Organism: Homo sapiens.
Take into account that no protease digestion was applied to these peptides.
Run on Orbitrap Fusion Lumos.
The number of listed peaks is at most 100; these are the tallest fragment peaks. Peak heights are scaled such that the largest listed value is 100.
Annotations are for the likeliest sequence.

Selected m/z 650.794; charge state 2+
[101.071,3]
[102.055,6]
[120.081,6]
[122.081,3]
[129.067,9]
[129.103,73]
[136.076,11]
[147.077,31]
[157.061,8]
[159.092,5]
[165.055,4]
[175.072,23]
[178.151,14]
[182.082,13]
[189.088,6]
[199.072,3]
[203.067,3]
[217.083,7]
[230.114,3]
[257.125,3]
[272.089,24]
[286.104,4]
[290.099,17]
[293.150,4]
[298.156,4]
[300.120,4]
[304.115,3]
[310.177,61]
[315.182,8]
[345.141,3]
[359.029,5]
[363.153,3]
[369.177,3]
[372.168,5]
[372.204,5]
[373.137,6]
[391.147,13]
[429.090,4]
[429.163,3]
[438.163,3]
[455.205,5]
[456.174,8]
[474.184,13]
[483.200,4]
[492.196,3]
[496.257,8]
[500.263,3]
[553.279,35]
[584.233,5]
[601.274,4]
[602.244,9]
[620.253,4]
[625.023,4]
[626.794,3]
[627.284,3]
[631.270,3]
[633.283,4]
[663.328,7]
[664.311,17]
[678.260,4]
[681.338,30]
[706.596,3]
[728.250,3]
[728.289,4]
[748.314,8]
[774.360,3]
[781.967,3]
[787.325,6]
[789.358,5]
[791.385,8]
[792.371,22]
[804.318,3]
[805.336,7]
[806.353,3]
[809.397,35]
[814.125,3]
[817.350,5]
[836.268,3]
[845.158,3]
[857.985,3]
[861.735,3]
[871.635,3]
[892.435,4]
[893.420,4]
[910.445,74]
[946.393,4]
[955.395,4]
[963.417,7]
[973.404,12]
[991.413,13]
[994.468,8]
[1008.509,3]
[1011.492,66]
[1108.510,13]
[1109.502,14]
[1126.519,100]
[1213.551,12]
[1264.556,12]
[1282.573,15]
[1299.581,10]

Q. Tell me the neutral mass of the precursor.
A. The m/z less the proton mass (1.00728), all multiplied by 2, is 1299.573 Da.

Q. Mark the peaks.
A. y_1 +Y 182.082 | y_2 +K 310.177 | y_3 +W 496.257 | y_4 +G 553.279 | y_5 +Q 681.338 | y_6 +Q 809.397 | y_7 +T 910.445 | y_8 +T 1011.492 | y_9 +D 1126.519 | y_10 +S 1213.551 | b_2 +SS 175.072 | b_3 +D 290.099 | b_4 +T 391.147 | b_5 +T 492.196 | b_6 +Q 620.253 | b_7 +Q 748.314 | b_8 +G 805.336 | b_9 +W 991.413 | y_2-NH3 293.150 | y_5-NH3 664.311 | y_6-NH3 792.371 | y_7-H2O 892.435 | y_7-NH3 893.420 | y_8-NH3 994.468 | y_9-H2O 1108.510 | y_9-NH3 1109.502 | b_2-H2O 157.061 | b_3-H2O 272.089 | b_4-H2O 373.137 | b_5-H2O 474.184 | b_6-H2O 602.244 | b_8-H2O 787.325 | b_9-H2O 973.404 | a_2 147.077 | a_4 363.153 | a_9 963.417 | internal DT-CO 189.088 | internal DT-H2O 199.072 | internal SD 203.067 | internal DT 217.083 | internal TQ 230.114 | internal QQ 257.125 | internal SDT-H2O 286.104 | internal SDT 304.115 | internal WK 315.182 | internal QGW 372.168 | internal GWK 372.204 | internal QGWK 500.263 | imm Q 101.071 | imm Y 136.076 | imm W 159.092

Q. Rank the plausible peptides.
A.
  SSDTTQQGWKY	very strong, 99%

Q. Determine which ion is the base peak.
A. The peak at m/z 1126.519 is assigned to y_9, which represents the last 9 residues (DTTQQGWKY), charge 1+.

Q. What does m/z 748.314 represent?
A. m/z 748.314 is b_7: the first 7 residues (SSDTTQQ), charge 1+.